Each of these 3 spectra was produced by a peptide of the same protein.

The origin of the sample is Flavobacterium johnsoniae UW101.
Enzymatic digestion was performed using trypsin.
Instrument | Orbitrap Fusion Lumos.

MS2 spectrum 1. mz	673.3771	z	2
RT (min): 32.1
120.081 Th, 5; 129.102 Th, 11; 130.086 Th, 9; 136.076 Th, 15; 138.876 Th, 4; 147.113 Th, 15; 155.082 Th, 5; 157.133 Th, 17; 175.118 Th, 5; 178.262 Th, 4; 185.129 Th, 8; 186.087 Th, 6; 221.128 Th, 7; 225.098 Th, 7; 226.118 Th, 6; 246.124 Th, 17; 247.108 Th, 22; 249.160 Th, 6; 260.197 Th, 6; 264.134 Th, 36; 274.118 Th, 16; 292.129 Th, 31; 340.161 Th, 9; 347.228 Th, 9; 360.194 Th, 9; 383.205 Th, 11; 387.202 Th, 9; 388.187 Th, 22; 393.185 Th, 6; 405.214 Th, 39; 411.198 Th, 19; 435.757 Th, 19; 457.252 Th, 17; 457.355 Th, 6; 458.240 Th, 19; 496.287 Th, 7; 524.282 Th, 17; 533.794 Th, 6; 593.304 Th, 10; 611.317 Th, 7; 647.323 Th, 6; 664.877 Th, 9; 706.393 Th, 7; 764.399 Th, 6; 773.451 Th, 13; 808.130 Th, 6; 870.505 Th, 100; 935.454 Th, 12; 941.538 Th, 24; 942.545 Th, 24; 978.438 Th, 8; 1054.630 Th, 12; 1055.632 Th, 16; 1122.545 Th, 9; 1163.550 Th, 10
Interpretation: QYLAPGGGAAISIK
Confidence: very high, 99%
Fragment assignments:
- y1-H2O, 129.102
- y1-NH3, 130.086
- Y immonium, 136.076
- y1, 147.113
- internal-PG, 155.082
- internal-LA-CO, 157.133
- internal-LA, 185.129
- internal-GGA, 186.087
- internal-APG, 226.118
- y2, 260.197
- a2, 264.134
- b2-H2O, 274.118
- b2, 292.129
- internal-PGGGA, 340.161
- y3, 347.228
- b3-H2O, 387.202
- b3-NH3, 388.187
- b3, 405.214
- internal-PGGGAA, 411.198
- y10++, 435.757
- b4-H2O, 458.240
- y9, 773.451
- y10, 870.505
- y11, 941.538
- y11 isotope, 942.545
- y12, 1054.630

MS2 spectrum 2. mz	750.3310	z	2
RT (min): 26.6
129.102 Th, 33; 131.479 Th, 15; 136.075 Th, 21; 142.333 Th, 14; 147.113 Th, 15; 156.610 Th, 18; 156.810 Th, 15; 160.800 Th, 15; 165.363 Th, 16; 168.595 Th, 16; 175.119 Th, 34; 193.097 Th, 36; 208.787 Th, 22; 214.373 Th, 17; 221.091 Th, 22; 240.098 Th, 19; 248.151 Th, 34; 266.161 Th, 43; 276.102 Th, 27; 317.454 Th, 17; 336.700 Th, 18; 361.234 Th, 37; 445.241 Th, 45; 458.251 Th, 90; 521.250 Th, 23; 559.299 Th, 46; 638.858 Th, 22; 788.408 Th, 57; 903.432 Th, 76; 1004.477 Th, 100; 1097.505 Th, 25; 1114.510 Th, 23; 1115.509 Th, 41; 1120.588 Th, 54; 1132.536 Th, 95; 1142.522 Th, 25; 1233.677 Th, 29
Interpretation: GYM[+15.9949]QTDTQTPWR
Confidence: very high, 99%
Fragment assignments:
- Y immonium, 136.075
- y1, 175.119
- a2, 193.097
- b2, 221.091
- internal-M[+15.9949]Q, 276.102
- y3, 458.251
- y4, 559.299
- y6, 788.408
- y7, 903.432
- y8, 1004.477
- y9-NH3, 1115.509
- y9, 1132.536

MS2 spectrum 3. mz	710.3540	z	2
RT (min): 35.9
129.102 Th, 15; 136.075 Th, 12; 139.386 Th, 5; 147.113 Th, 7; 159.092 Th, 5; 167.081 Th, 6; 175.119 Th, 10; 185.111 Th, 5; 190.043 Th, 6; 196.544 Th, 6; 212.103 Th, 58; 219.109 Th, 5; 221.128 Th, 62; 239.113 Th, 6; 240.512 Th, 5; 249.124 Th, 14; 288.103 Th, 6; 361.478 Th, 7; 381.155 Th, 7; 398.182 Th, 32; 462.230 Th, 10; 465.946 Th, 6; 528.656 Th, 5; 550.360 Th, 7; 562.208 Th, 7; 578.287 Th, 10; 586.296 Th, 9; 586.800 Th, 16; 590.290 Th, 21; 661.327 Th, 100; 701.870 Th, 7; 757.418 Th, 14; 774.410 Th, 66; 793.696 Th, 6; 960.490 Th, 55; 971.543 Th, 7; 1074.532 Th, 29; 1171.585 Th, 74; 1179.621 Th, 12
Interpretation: TFPNWIAQESAR
Confidence: very high, 99%
Fragment assignments:
- W immonium, 159.092
- y1, 175.119
- internal-PN, 212.103
- a2, 221.128
- b2, 249.124
- internal-PNW, 398.182
- y4, 462.230
- y10++, 586.296
- y5, 590.290
- y6, 661.327
- y7, 774.410
- y8, 960.490
- y9, 1074.532
- y10, 1171.585

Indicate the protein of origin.
Candidate alpha-glucosidase Glycoside hydrolase family 97 (Fjoh_1209, A5FKN5).

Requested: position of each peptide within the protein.
GYMQTDTQTPWR (258-269), TFPNWIAQESAR (496-507), QYLAPGGGAAISIK (689-702).

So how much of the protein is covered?
5% of the sequence (38 out of 715 residues).